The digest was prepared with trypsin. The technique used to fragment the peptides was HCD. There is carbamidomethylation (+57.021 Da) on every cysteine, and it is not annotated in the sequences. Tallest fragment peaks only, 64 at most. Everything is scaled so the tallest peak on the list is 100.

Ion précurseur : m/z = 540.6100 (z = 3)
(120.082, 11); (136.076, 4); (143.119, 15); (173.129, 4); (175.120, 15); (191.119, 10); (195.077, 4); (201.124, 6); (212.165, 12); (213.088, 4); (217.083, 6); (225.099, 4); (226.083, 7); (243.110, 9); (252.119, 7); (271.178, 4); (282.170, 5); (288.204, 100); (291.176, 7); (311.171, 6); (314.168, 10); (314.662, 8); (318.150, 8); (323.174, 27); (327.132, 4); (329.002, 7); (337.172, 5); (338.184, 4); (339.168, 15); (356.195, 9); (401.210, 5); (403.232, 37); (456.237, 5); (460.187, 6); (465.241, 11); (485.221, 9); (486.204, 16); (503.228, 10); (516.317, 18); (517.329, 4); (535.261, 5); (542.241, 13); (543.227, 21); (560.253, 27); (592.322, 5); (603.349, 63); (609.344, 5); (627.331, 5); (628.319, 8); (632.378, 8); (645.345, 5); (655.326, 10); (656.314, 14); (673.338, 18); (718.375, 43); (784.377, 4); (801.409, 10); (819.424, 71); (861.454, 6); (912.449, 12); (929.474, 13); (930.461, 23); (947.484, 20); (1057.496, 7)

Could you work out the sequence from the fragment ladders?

Converting the precursor at m/z 540.6100 (3+) to neutral mass gives 1618.808 Da.

y-ion series, C-terminus onward, starting at 19.018 (water plus a proton):
y1 175.120: +156.102 = R
y2 288.204: +113.084 = L/I
y3 403.232: +115.028 = D
y4 516.317: +113.085 = L/I
y5 603.349: +87.032 = S
y6 718.375: +115.026 = D
y7 819.424: +101.049 = T
y8 947.484: +128.060 = Q
Between the last y ion and the whole peptide (MH+): 672.33 = a stretch that the mass alone does not identify

Beginning at a proton (1.007), read the b ions from the N-terminus:
b2 243.110: +242.103 = a gap that may be N + Q (this step gives no order)
b3 356.195: +113.085 = L/I
b4 503.228: +147.033 = M(+15.99)
b5 560.253: +57.025 = G
b6 673.338: +113.085 = L/I

What the steps support is (242.103 Da)LM[Oxidation]GLQTDSLDLR; they leave the rest open. Mass does not tell L from I, so L stands for either.

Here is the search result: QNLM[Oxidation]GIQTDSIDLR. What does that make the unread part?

QN weighs 242.102, for the gap of 242.103.
Calculated mass 1618.798 Da; observed 1618.808 Da.

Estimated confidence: confident
Matched peaks: 175.120 y1 +R | 288.204 y2 +L | 403.232 y3 +D | 516.317 y4 +I | 603.349 y5 +S | 718.375 y6 +D | 819.424 y7 +T | 947.484 y8 +Q | 243.110 b2 +QN | 356.195 b3 +L | 503.228 b4 +M[Oxidation] | 560.253 b5 +G | 673.338 b6 +I | 271.178 y2-NH3 | 801.409 y7-H2O | 401.210 y7-H2O^2 | 929.474 y8-H2O | 930.461 y8-NH3 | 465.241 y8-H2O^2 | 225.099 b2-H2O | 226.083 b2-NH3 | 338.184 b3-H2O | 339.168 b3-NH3 | 485.221 b4-H2O | 486.204 b4-NH3 | 542.241 b5-H2O | 543.227 b5-NH3 | 655.326 b6-H2O | 656.314 b6-NH3 | 784.377 b7-NH3 | 645.345 a6 | 173.129 int SI-CO | 201.124 int SI | 217.083 int TD | 318.150 int LM[Oxidation]G